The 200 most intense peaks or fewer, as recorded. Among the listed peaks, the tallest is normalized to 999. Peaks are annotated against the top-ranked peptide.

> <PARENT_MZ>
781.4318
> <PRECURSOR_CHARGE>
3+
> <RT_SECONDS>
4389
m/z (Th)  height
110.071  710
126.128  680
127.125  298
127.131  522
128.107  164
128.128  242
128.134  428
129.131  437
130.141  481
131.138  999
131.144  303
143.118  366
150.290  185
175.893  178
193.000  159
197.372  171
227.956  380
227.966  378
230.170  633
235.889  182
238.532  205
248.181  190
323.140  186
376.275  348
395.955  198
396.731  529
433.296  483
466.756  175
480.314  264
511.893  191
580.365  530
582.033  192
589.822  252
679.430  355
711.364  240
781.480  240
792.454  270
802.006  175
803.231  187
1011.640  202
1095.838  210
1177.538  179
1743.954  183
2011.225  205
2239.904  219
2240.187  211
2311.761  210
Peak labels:
m/z 376.275: y1 +K[TMT6plex]
m/z 433.296: y2 +G
m/z 580.365: y3 +F
m/z 679.430: y4 +V
m/z 480.314: b2 +[TMT6plex]-LH
m/z 792.454: b5 +SPQ
m/z 396.731: b5 2+
m/z 589.822: b9 2+
m/z 711.364: b11 2+ +EN
m/z 110.071: immonium H
m/z 230.170: intact tag
m/z 126.128: tag reporter
m/z 127.125: tag reporter
m/z 127.131: tag reporter
m/z 128.128: tag reporter
m/z 128.134: tag reporter
m/z 129.131: tag reporter
m/z 130.141: tag reporter
m/z 131.138: tag reporter
m/z 131.144: tag reporter
Top candidate: [TMT6plex]-LHSPQLSDAENLEVFGK[TMT6plex]
Conf.: very strong
Alternative assignments: n/a
Modifications: a TMT 6/10/11-plex tag on the N-terminus and a TMT 6/10/11-plex tag on K17
Monoisotopic mass: 2341.2684 Da
Explained intensity: 61%
Bond coverage: 8 of 16
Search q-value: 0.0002
Protein match: 6-pyruvoyl tetrahydrobiopterin synthase (pr, P48611)
Protein positions: 21-37
Precursor neutral mass: 2341.274 Da

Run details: Source species: Drosophila melanogaster. The sample: material: embryos; time: 18-24 h after egg laying; extract: anti-HA immunoprecipitation; mixed conditions: BRWD3-HA IP and Oregon-R control IP, 3 replicates each. Protein digestion was performed with trypsin. The spectra come from Orbitrap Fusion, and fragmentation was by HCD.